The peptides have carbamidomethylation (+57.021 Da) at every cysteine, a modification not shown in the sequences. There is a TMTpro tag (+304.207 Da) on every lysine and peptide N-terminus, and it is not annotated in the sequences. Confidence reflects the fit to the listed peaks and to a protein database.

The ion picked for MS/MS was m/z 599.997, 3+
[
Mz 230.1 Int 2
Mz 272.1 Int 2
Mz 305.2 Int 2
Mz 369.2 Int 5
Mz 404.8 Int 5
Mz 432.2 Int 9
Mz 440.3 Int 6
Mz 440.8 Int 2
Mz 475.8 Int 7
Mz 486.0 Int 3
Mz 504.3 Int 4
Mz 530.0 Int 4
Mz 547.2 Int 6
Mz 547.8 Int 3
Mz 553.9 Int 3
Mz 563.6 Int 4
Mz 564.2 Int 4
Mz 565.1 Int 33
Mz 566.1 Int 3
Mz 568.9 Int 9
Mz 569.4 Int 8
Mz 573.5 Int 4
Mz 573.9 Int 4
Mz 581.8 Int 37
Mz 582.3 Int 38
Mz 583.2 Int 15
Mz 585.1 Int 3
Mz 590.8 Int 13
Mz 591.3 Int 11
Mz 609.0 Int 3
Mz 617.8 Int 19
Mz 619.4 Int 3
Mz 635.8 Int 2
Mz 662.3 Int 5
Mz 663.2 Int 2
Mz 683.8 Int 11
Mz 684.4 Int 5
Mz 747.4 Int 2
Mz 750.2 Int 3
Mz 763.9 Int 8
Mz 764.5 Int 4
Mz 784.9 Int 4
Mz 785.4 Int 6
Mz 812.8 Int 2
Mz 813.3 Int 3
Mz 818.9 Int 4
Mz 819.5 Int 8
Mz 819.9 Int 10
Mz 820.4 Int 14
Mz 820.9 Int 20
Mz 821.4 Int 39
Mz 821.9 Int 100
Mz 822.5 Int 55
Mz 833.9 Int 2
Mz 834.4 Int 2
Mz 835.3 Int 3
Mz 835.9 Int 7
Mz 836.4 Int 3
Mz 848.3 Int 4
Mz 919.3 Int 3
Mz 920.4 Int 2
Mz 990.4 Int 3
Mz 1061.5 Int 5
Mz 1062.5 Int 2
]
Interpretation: KAAAGETECPR
Estimated confidence: 0.90
Modified residues: only the fixed ones
Elemental formula: C63[13C]14H130N18[15N]4O24S
Matched intensity: 10%
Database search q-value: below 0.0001
Protein match: N-acetylmuramoyl-L-alanine amidase (KY5_7686c, A0A291QMJ0)
Taxon: Streptomyces formicae
Residues the ladder does not order: C9-R11
Peak annotations: 683.8: b8++, 568.9: b6++, 432.2: y3, 662.3: y5, 1061.5: y10, 848.3: y7, 504.3: b5++, 919.3: y8, 990.4: y9, 619.4: b7++, 663.2: y5 isotope, 920.4: y8 isotope, 1062.5: y10 isotope

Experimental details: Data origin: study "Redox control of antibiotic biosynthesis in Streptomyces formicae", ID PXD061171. This one is from Streptomyces formicae. Sample details: material: whole-cell biomass; medium: SFM agar; time: 5 days growth. The digest was prepared with trypsin. MS2 spectra: CID, acquired on Orbitrap Eclipse. Low-resolution MS/MS; allow 0.5 m/z on fragment masses.